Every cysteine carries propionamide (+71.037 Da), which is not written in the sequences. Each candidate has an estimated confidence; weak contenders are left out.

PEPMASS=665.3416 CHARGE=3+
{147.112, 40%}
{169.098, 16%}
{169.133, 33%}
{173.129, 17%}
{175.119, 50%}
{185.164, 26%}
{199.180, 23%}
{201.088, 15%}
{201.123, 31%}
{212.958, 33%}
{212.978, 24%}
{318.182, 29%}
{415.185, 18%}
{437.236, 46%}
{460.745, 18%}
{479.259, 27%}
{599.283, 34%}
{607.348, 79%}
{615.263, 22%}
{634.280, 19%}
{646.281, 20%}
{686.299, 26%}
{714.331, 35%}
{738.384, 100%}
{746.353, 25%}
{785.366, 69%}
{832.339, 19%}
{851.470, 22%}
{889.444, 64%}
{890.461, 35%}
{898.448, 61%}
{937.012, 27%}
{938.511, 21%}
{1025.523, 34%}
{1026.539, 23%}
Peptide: VPSTEAEALASSLMGLFE[Methyl]K
Conf.: 85%
Other candidates: something unlisted - 15%
Modified residues: methylation on E18
Formula: C88H144N20O30S
Precursor error: -2.4 ppm
Intensity explained: 57%
Cleavages seen: 10 of 18
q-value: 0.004
Protein: Rab GDP dissociation inhibitor beta (GDI2, P50397)
Location: 119-137
Residues the ladder does not order: V1-E7, G15-L16, F17-E18
Assignments: 147.112 y1, 169.133 a2, 173.129 int(SL-CO), 201.088 int(EA), 201.123 int(SL), 318.182 int(GLF), 437.236 y3, 460.745 y8-H2O 2+, 607.348 y5, 615.263 int(PSTEAE), 714.331 b7, 738.384 y6, 785.366 b8, 851.470 y7, 898.448 b9, 938.511 y8, 1025.523 y9

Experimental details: The sample was obtained from Bos taurus. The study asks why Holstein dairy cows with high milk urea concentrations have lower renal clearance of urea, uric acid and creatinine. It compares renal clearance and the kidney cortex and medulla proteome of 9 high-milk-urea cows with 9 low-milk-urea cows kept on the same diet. The sample: strain: German Holstein; material: kidney cortex and medulla; medium: total mixed ration, 15% crude protein. The enzyme used for digestion was trypsin. Measurements were performed with Q Exactive HF as the instrument.